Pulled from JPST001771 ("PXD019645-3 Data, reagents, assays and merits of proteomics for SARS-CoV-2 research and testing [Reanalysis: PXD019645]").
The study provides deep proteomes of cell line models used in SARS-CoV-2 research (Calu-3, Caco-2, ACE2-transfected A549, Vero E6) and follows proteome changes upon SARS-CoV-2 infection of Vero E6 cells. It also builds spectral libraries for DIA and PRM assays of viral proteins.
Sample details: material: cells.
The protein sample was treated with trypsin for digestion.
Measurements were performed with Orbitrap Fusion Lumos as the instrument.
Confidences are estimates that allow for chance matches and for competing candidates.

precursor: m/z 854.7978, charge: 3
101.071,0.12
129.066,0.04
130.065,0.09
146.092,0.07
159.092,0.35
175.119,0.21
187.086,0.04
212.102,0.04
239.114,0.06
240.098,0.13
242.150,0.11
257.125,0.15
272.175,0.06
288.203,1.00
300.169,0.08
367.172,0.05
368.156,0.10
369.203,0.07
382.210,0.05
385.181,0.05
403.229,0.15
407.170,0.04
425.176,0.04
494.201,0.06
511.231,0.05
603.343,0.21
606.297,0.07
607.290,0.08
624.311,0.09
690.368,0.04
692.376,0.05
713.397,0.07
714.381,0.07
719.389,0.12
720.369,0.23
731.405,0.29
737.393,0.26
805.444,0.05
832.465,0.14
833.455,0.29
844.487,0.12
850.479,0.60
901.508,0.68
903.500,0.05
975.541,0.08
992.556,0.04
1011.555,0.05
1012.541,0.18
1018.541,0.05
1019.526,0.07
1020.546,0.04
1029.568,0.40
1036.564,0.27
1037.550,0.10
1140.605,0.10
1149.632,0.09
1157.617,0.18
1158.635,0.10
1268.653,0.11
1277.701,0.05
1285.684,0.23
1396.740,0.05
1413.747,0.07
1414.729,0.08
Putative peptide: QSAHSLLLWLQQQQGLQTVDIR
Posterior probability: 99%
Precursor mass error: +0.1 ppm; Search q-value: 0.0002; Neutral mass: 2561.372 Da; Residues whose order the peaks leave open: Q1-S5, T18-V19
Fragment matches:
101.071,0.12 <a1>
129.066,0.04 <?>
130.065,0.09 <?>
146.092,0.07 <?>
159.092,0.35 <imm(W)>
175.119,0.21 <y1>
187.086,0.04 <?>
212.102,0.04 <?>
239.114,0.06 <?>
240.098,0.13 <?>
242.150,0.11 <internal-LQ>
257.125,0.15 <internal-QQ>
272.175,0.06 <internal-LW-CO>
288.203,1.00 <y2>
300.169,0.08 <internal-LW>
367.172,0.05 <?>
368.156,0.10 <?>
369.203,0.07 <b7++>
382.210,0.05 <?>
385.181,0.05 <internal-QQQ>
403.229,0.15 <y3>
407.170,0.04 <b4-NH3>
425.176,0.04 <?>
494.201,0.06 <b5-NH3>
511.231,0.05 <b5>
603.343,0.21 <y5>
606.297,0.07 <b6-H2O>
607.290,0.08 <?>
624.311,0.09 <b6>
690.368,0.04 <?>
692.376,0.05 <?>
713.397,0.07 <y6-H2O>
714.381,0.07 <y6-NH3>
719.389,0.12 <b7-H2O>
720.369,0.23 <b7-NH3>
731.405,0.29 <y6>
737.393,0.26 <b7>
805.444,0.05 <?>
832.465,0.14 <b8-H2O>
833.455,0.29 <b8-NH3>
844.487,0.12 <y7>
850.479,0.60 <b8>
901.508,0.68 <y8>
903.500,0.05 <?>
975.541,0.08 <?>
992.556,0.04 <?>
1011.555,0.05 <y9-H2O>
1012.541,0.18 <y9-NH3>
1018.541,0.05 <b9-H2O>
1019.526,0.07 <b9-NH3>
1020.546,0.04 <?>
1029.568,0.40 <y9>
1036.564,0.27 <b9>
1037.550,0.10 <?>
1140.605,0.10 <y10-NH3>
1149.632,0.09 <b10>
1157.617,0.18 <y10>
1158.635,0.10 <?>
1268.653,0.11 <y11-NH3>
1277.701,0.05 <b11>
1285.684,0.23 <y11>
1396.740,0.05 <?>
1413.747,0.07 <y12>
1414.729,0.08 <?>